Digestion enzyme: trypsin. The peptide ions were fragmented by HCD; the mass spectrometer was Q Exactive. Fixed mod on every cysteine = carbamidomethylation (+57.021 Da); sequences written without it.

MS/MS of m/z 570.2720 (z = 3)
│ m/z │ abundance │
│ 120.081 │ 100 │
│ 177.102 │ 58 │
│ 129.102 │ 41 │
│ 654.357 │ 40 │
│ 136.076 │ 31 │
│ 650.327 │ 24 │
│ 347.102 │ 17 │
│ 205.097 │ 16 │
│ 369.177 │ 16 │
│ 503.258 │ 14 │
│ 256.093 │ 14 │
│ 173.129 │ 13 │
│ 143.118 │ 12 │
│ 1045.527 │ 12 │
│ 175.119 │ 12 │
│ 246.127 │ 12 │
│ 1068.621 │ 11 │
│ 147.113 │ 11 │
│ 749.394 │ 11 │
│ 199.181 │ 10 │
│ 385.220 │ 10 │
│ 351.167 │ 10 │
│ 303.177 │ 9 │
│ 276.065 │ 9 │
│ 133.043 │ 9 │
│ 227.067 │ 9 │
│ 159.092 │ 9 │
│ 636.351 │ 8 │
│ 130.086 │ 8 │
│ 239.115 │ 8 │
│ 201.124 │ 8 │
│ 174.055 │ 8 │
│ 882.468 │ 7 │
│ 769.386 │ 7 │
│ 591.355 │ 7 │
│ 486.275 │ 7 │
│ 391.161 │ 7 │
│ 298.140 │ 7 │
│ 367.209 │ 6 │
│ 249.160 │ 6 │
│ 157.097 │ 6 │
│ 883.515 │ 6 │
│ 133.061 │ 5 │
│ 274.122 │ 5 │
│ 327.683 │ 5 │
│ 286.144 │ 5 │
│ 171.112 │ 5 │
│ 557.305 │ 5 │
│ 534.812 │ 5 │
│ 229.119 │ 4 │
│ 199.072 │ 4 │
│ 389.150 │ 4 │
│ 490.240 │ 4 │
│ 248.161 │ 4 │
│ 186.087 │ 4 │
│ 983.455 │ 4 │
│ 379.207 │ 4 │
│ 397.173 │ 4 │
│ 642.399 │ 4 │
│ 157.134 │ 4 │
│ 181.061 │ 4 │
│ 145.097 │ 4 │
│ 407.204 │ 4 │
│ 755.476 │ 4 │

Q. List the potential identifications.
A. GFADCIYLDPATHTK
Est. probability: 0.99

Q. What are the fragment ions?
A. 147.113 = y1; 248.161 = y2; 385.220 = y3; 557.305 = y5; 654.357 = y6; 327.683 = y6^2+; 769.386 = y7; 882.468 = y8; 1045.527 = y9; 205.097 = b2; 391.161 = b4; 129.102 = y1-H2O; 130.086 = y1-NH3; 367.209 = y3-H2O; 636.351 = y6-H2O; 177.102 = a2; 201.124 = internal LD-CO; 229.119 = internal LD; 239.115 = internal TH; 246.127 = internal CI-CO; 274.122 = internal CI; 276.065 = internal DC; 347.102 = internal ADC; 389.150 = internal DCI; 407.204 = internal PATH; 120.081 = imm(F); 133.043 = imm(C(cam)); 136.076 = imm(Y)